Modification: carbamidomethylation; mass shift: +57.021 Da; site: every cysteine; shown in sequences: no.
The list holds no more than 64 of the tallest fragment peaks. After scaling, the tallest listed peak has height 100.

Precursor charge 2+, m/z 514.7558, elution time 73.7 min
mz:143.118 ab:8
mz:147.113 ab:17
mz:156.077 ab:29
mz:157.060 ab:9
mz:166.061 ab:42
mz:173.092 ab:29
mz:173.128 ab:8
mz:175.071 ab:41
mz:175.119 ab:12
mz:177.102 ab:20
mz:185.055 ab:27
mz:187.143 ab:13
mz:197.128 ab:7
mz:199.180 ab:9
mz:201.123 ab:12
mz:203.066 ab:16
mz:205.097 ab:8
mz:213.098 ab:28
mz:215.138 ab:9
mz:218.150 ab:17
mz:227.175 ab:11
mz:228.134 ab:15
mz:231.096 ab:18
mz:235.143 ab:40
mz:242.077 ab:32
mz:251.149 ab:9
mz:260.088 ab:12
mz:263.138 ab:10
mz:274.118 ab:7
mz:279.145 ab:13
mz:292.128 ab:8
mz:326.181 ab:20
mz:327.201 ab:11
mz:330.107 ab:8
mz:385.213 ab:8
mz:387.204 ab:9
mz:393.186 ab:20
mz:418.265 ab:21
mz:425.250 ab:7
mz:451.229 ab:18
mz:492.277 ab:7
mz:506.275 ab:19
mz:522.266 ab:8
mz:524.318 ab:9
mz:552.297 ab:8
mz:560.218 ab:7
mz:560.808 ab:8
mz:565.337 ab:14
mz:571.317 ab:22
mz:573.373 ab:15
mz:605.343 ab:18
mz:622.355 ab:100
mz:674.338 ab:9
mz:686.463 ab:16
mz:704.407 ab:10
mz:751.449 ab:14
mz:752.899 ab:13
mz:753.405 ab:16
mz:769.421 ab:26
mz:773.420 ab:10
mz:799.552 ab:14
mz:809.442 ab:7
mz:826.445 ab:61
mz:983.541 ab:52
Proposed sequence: DSGFGFSLAK, 99%
Precursor mass error: -0.4 ppm
Cleavages seen: 7 of 9
Protein: D-beta-hydroxybutyrate dehydrogenase, mitochondrial (BDH1, Q02338)
Protein positions: 64-73
Species: Homo sapiens
Observed mass: 1027.497 Da
Order not shown by the fragments: D1-S2, S7-L8
Annotation:
mz:143.118 ab:8 <unknown>
mz:147.113 ab:17 <y1>
mz:156.077 ab:29 <unknown>
mz:157.060 ab:9 <unknown>
mz:166.061 ab:42 <unknown>
mz:173.092 ab:29 <unknown>
mz:173.128 ab:8 <unknown>
mz:175.071 ab:41 <a2>
mz:175.119 ab:12 <unknown>
mz:177.102 ab:20 <unknown>
mz:185.055 ab:27 <b2-H2O>
mz:187.143 ab:13 <unknown>
mz:197.128 ab:7 <unknown>
mz:199.180 ab:9 <unknown>
mz:201.123 ab:12 <y2-NH3>
mz:203.066 ab:16 <b2>
mz:205.097 ab:8 <unknown>
mz:213.098 ab:28 <unknown>
mz:215.138 ab:9 <unknown>
mz:218.150 ab:17 <y2>
mz:227.175 ab:11 <unknown>
mz:228.134 ab:15 <unknown>
mz:231.096 ab:18 <unknown>
mz:235.143 ab:40 <unknown>
mz:242.077 ab:32 <b3-H2O>
mz:251.149 ab:9 <unknown>
mz:260.088 ab:12 <b3>
mz:263.138 ab:10 <unknown>
mz:274.118 ab:7 <int SGF-H2O>
mz:279.145 ab:13 <unknown>
mz:292.128 ab:8 <int SGF>
mz:326.181 ab:20 <unknown>
mz:327.201 ab:11 <unknown>
mz:330.107 ab:8 <unknown>
mz:385.213 ab:8 <y7++>
mz:387.204 ab:9 <unknown>
mz:393.186 ab:20 <unknown>
mz:418.265 ab:21 <y4>
mz:425.250 ab:7 <unknown>
mz:451.229 ab:18 <unknown>
mz:492.277 ab:7 <unknown>
mz:506.275 ab:19 <unknown>
mz:522.266 ab:8 <unknown>
mz:524.318 ab:9 <unknown>
mz:552.297 ab:8 <unknown>
mz:560.218 ab:7 <unknown>
mz:560.808 ab:8 <unknown>
mz:565.337 ab:14 <y5>
mz:571.317 ab:22 <unknown>
mz:573.373 ab:15 <unknown>
mz:605.343 ab:18 <unknown>
mz:622.355 ab:100 <y6>
mz:674.338 ab:9 <unknown>
mz:686.463 ab:16 <unknown>
mz:704.407 ab:10 <unknown>
mz:751.449 ab:14 <unknown>
mz:752.899 ab:13 <unknown>
mz:753.405 ab:16 <unknown>
mz:769.421 ab:26 <y7>
mz:773.420 ab:10 <unknown>
mz:799.552 ab:14 <unknown>
mz:809.442 ab:7 <unknown>
mz:826.445 ab:61 <y8>
mz:983.541 ab:52 <unknown>

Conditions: Sample source (organism): Homo sapiens. Recorded for this sample: strain: NB4; material: cells; medium: RPMI-1640; method: label-free nanoLC-MS/MS, Q Exactive, Top10 HCD. The technique used to fragment the peptides was HCD.